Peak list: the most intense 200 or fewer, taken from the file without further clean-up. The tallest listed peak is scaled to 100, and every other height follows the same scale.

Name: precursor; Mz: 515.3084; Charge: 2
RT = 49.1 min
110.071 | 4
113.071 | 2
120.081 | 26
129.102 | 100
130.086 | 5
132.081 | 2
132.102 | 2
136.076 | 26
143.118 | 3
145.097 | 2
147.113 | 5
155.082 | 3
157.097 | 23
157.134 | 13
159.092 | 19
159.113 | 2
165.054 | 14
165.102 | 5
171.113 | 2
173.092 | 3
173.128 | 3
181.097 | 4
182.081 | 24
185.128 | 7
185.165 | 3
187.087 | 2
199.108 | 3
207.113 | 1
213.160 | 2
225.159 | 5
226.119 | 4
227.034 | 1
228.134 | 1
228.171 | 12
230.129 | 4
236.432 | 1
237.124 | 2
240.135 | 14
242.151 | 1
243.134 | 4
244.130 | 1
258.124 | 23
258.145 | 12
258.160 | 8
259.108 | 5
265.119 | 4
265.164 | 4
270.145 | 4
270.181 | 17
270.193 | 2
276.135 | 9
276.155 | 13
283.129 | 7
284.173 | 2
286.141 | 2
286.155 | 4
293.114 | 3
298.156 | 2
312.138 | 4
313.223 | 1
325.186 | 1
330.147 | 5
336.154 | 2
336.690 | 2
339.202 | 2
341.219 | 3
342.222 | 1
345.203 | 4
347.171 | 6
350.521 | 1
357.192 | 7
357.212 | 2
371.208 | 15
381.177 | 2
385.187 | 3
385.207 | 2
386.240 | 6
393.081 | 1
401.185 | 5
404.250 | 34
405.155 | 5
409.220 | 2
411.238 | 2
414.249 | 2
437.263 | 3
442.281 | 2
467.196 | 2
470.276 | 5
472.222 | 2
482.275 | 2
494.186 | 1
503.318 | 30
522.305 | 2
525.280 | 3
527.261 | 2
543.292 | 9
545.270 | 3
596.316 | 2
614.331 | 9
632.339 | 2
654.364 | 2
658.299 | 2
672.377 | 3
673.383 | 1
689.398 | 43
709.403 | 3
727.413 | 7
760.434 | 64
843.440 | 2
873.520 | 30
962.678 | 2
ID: GVLAWVKEK
Certainty: very high, 99%
Lower-ranked matches: -
Bond coverage: 7 of 8
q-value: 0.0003
Neutral mass: 1028.602 Da
Order not fixed by the main ion series: G1-V2
Annotated peaks: {"129.102": "a2", "130.086": "y1-NH3", "147.113": "y1", "157.097": "b2", "157.134": "int LA-CO", "159.092": "imm(W)", "185.128": "int LA", "185.165": "int VL-CO", "213.160": "int VL", "228.171": "int VK", "230.129": "int AW-CO", "258.124": "int AW", "258.145": "y2-H2O", "258.160": "int WV-CO", "270.181": "b3", "276.155": "y2", "286.155": "int WV", "313.223": "a4", "336.690": "y5-NH3++", "339.202": "int VKE-H2O", "341.219": "b4", "342.222": "b4 13C", "345.203": "y5++", "357.192": "int AWV", "357.212": "int VKE", "371.208": "int LAW", "386.240": "y3-H2O", "404.250": "y3", "414.249": "int WVK", "437.263": "y7++", "470.276": "int VLAW", "503.318": "y4", "543.292": "int WVKE", "672.377": "y5-NH3", "673.383": "y5-NH3 13C", "689.398": "y5", "760.434": "y6", "873.520": "y7"}

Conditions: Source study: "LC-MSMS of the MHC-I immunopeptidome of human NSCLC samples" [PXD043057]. The biological material was derived from Homo sapiens. The sample: material: lung tumor tissue; clinical group: non-small cell lung carcinoma; extract: MHC class I immunoprecipitation (W6/32), eluted peptides. Enzyme: none (no digestion step). What were the spectra measured on? orbitrap.